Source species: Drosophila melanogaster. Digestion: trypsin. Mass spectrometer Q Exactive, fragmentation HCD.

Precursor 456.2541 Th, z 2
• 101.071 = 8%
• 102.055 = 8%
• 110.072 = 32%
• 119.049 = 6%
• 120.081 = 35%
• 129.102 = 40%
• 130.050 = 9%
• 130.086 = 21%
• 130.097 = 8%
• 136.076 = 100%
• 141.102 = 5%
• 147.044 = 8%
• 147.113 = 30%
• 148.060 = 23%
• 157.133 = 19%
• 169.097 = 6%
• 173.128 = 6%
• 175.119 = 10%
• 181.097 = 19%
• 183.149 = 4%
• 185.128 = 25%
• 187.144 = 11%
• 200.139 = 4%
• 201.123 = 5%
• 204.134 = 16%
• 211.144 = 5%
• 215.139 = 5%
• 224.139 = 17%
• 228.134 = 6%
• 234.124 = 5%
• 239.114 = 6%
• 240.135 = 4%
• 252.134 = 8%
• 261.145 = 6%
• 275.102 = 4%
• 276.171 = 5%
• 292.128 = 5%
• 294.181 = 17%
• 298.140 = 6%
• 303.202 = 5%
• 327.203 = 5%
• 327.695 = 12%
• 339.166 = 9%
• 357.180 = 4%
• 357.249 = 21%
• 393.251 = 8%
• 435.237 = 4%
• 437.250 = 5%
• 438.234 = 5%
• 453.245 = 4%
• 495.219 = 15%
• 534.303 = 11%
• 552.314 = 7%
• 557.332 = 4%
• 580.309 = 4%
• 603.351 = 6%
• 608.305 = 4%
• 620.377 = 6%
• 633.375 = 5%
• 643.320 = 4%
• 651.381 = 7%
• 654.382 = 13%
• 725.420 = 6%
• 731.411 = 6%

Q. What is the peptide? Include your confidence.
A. YQQVVFK, probability 98%

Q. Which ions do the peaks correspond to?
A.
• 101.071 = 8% imm. Q
• 102.055 = 8% none
• 110.072 = 32% none
• 119.049 = 6% none
• 120.081 = 35% imm. F
• 129.102 = 40% y1-H2O+
• 130.050 = 9% none
• 130.086 = 21% y1-NH3+
• 130.097 = 8% none
• 136.076 = 100% imm. Y
• 141.102 = 5% none
• 147.044 = 8% none
• 147.113 = 30% y1+
• 148.060 = 23% none
• 157.133 = 19% none
• 169.097 = 6% none
• 173.128 = 6% none
• 175.119 = 10% none
• 181.097 = 19% none
• 183.149 = 4% none
• 185.128 = 25% none
• 187.144 = 11% none
• 200.139 = 4% none
• 201.123 = 5% none
• 204.134 = 16% none
• 211.144 = 5% none
• 215.139 = 5% none
• 224.139 = 17% none
• 228.134 = 6% none
• 234.124 = 5% none
• 239.114 = 6% none
• 240.135 = 4% none
• 252.134 = 8% none
• 261.145 = 6% none
• 275.102 = 4% b2-NH3+
• 276.171 = 5% y2-H2O+
• 292.128 = 5% b2+
• 294.181 = 17% y2+
• 298.140 = 6% none
• 303.202 = 5% none
• 327.203 = 5% internal QVV
• 327.695 = 12% none
• 339.166 = 9% none
• 357.180 = 4% none
• 357.249 = 21% none
• 393.251 = 8% y3+
• 435.237 = 4% none
• 437.250 = 5% none
• 438.234 = 5% none
• 453.245 = 4% none
• 495.219 = 15% none
• 534.303 = 11% none
• 552.314 = 7% none
• 557.332 = 4% none
• 580.309 = 4% none
• 603.351 = 6% y5-NH3+
• 608.305 = 4% none
• 620.377 = 6% y5+
• 633.375 = 5% none
• 643.320 = 4% none
• 651.381 = 7% none
• 654.382 = 13% none
• 725.420 = 6% none
• 731.411 = 6% y6-NH3+

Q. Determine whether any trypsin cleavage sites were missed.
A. None present.

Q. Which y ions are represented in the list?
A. y1, y2, y3 and y5.